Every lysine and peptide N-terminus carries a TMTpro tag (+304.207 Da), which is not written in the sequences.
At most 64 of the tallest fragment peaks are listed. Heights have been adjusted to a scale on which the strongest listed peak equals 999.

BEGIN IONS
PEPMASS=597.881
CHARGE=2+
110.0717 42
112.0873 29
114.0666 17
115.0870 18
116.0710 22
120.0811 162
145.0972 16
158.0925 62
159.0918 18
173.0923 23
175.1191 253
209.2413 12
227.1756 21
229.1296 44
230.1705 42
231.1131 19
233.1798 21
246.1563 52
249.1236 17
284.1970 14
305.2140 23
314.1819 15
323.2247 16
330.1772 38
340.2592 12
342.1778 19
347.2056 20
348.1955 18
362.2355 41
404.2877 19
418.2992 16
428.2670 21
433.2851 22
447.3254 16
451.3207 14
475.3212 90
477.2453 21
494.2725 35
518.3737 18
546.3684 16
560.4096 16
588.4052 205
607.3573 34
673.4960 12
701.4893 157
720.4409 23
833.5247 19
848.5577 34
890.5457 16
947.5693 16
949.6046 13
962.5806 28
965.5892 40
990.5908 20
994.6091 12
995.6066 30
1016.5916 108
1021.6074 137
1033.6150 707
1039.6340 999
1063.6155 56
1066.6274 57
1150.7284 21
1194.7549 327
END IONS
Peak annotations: 112.0873 immonium R-NH3, 120.0811 immonium F, 158.0925 y1-NH3, 175.1191 y1, 229.1296 y2-NH3, 246.1563 y2, 305.2140 tag ion, 330.1772 y3-NH3, 340.2592 internal LLL, 347.2056 y3, 362.2355 b1, 447.3254 a2, 475.3212 b2, 477.2453 y4-NH3, 494.2725 y4, 560.4096 a3, 588.4052 b3, 607.3573 y5, 673.4960 a4, 701.4893 b4, 720.4409 y6, 833.5247 y7, 848.5577 b5, 949.6046 b6, 1194.7549 prec
Candidate: GLLLFTAR
Chance of being right: 0.99
Mods: only the fixed ones
Molecular formula: C50[13C]7H96N12[15N]2O13
Theoretical neutral mass: 1193.7457 Da
Intensity explained: 39%
Backbone bonds with an ion: 7 of 7
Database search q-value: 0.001
Protein's organism: Homo sapiens
Order not shown by the fragments: none

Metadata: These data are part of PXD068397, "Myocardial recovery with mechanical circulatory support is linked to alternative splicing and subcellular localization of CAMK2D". Sample organism: Homo sapiens. Proteolytic enzyme: trypsin. The data come from Q Exactive HF-X. Where isotope peaks gave a fragment's charge, it was converted to its singly charged m/z.